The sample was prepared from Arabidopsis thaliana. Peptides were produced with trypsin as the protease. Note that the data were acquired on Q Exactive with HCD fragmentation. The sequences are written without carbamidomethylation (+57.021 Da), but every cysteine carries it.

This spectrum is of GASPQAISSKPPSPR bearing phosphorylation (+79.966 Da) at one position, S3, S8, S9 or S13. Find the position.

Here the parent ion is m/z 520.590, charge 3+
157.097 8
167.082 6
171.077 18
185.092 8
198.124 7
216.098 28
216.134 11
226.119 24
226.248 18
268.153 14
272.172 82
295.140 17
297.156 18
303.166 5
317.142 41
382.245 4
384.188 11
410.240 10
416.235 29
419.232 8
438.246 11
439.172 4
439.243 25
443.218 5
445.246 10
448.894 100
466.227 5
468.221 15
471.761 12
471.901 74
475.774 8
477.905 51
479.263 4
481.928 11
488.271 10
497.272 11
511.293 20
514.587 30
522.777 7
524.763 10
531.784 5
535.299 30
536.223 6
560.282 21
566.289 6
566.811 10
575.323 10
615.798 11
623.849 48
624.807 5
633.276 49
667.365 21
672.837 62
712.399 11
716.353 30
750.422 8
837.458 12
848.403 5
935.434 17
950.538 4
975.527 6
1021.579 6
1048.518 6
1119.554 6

S13 bears the modification, and the peptide is GASPQAISSKPPS(+79.97)PR. The fragment evidence, y5++ at 317.142, y4 at 536.223 and y5 at 633.276, agrees with S13 but not with S9. Putting the modification on S13 matches y5++ at 317.142, y4 at 536.223 and y5 at 633.276; putting it on S8 does not. Looking at y5++ at 317.142, y5 at 633.276 and y12++ at 672.837, the match is with S13, not with S3.

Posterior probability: 99%
Peak labels:
ion	m/z
int. SP-CO	157.10
int. SP-H2O	167.08
int. SP	185.09
int. PQ-CO	198.12
b3	216.10
int. SK	216.13
int. PQ	226.12
y5-H3PO4++	268.15
y2	272.17
b4-H2O	295.14
int. PQA	297.16
int. SSK	303.17
y5++	317.14
int. ASPQ	384.19
int. PQAI	410.24
y8-H3PO4++	419.23
y4-H3PO4	438.25
y3	439.17
y12+++	448.89
y8++	468.22
y9-H3PO4++	475.77
y13+++	477.91
int. PQAIS	497.27
y10-H3PO4++	511.29
prec-H2O+++	514.59
y9++	524.76
y5-H3PO4	535.30
y4	536.22
y10++	560.28
y11-H3PO4++	575.32
y11-NH3++	615.80
y12-H3PO4++	623.85
y5	633.28
y13-H3PO4++	667.37
y12++	672.84
y13++	716.35
y7-H3PO4	750.42
y8-H3PO4	837.46
y7	848.40
y8	935.43
y9-H3PO4	950.54
y10-H3PO4	1021.58
y9	1048.52
y10	1119.55